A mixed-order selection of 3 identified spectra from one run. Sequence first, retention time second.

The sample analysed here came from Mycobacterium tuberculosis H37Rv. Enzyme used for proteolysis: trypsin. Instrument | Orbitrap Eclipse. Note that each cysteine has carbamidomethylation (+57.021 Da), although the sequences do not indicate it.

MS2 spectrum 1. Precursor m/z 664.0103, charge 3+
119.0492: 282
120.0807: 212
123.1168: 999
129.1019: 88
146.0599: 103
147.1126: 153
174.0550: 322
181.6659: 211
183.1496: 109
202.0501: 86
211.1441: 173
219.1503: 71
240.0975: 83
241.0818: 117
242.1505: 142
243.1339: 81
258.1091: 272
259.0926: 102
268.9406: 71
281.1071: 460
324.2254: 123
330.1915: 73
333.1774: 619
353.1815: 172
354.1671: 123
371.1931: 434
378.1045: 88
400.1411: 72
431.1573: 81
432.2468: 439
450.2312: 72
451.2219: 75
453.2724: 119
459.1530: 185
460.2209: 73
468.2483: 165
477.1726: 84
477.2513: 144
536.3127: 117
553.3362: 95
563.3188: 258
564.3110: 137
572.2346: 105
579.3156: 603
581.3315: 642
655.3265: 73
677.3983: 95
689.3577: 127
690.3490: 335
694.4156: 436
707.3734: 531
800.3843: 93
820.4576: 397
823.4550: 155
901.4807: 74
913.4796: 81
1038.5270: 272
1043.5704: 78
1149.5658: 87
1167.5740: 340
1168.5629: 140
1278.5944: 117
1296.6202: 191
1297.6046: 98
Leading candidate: QELPLIEEW(diox)LQFVGEK (good, 90%)
Marked peaks:
  147.1126 y1
  333.1774 y3
  432.2468 y4
  579.3156 y5
  707.3734 y6
  820.4576 y7
  1038.5270 y8
  1167.5740 y9
  1296.6202 y10
  258.1091 b2
  371.1931 b3
  468.2483 b4
  581.3315 b5
  694.4156 b6
  823.4550 b7
  129.1019 y1-H2O
  689.3577 y6-H2O
  690.3490 y6-NH3
  1149.5658 y9-H2O
  1278.5944 y10-H2O
  240.0975 b2-H2O
  241.0818 b2-NH3
  353.1815 b3-H2O
  354.1671 b3-NH3
  450.2312 b4-H2O
  451.2219 b4-NH3
  563.3188 b5-H2O
  553.3362 a5
  183.1496 int. LP-CO
  211.1441 int. LP
  242.1505 int. LQ
  243.1339 int. EL
  259.0926 int. EE
  453.2724 int. ELPL
  460.2209 int. W(diox)LQ
  800.3843 int. PLIEEW(diox)
  120.0807 imm. F
Elution time: 124.1 minutes

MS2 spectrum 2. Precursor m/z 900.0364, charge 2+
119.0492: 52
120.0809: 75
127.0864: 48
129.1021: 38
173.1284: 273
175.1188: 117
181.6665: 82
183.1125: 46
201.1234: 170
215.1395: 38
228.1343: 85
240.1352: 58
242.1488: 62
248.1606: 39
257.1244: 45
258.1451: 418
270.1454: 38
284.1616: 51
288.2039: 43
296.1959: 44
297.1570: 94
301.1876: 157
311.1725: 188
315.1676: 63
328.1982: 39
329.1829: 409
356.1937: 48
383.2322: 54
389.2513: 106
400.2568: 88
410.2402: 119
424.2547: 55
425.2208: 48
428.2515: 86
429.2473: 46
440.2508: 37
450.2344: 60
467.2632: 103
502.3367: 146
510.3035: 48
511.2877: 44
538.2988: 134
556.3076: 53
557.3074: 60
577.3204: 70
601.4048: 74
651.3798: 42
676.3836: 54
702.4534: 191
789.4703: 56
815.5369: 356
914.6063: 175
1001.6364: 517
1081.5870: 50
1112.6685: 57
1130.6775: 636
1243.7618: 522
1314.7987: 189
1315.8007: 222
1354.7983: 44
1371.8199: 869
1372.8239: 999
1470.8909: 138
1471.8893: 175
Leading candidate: SIGAVGALESVLTVLTLR (firm, 99%)
Marked peaks:
  175.1188 y1
  288.2039 y2
  389.2513 y3
  502.3367 y4
  601.4048 y5
  702.4534 y6
  815.5369 y7
  914.6063 y8
  1001.6364 y9
  1130.6775 y10
  1243.7618 y11
  1314.7987 y12
  1371.8199 y13
  1470.8909 y14
  201.1234 b2
  258.1451 b3
  329.1829 b4
  428.2515 b5
  556.3076 b7
  1112.6685 y10-H2O
  1354.7983 y13-NH3
  183.1125 b2-H2O
  240.1352 b3-H2O
  311.1725 b4-H2O
  410.2402 b5-H2O
  467.2632 b6-H2O
  538.2988 b7-H2O
  651.3798 b8-H2O
  173.1284 a2
  301.1876 a4
  400.2568 a5
  215.1395 int. LT
  228.1343 int. GAV
  242.1488 int. IGA
  1315.8007 y12 iso1
  1372.8239 y13 iso1
  1471.8893 y14 iso1
Elution time: 129.9 minutes

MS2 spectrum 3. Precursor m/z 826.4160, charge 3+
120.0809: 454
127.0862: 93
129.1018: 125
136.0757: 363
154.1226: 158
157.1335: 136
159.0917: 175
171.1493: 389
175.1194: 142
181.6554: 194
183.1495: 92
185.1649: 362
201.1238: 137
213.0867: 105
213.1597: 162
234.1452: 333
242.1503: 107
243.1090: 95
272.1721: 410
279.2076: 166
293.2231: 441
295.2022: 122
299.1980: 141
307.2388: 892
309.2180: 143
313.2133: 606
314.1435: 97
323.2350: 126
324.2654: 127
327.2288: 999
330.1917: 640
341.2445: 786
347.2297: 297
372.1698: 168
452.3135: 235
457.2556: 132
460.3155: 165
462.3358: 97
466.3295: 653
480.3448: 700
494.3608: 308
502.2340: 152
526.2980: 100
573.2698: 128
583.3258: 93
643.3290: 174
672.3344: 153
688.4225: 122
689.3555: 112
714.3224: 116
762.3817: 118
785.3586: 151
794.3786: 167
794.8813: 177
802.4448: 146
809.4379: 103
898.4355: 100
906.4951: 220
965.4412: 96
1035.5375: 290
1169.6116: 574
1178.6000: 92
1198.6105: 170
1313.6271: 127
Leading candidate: LVNGAAYLFTNDYEW(diox)DLLLSK (good, 90%)
Marked peaks:
  234.1452 y2
  347.2297 y3
  460.3155 y4
  688.4225 y6
  906.4951 y7
  1035.5375 y8
  1198.6105 y9
  1313.6271 y10
  213.1597 b2
  526.2980 b6
  689.3555 b7
  802.4448 b8
  129.1018 y1-H2O
  672.3344 b7-NH3
  185.1649 a2
  243.1090 int. NGA
  314.1435 int. NGAA
  120.0809 imm. F
  136.0757 imm. Y
  159.0917 imm. W
Elution time: 116.6 minutes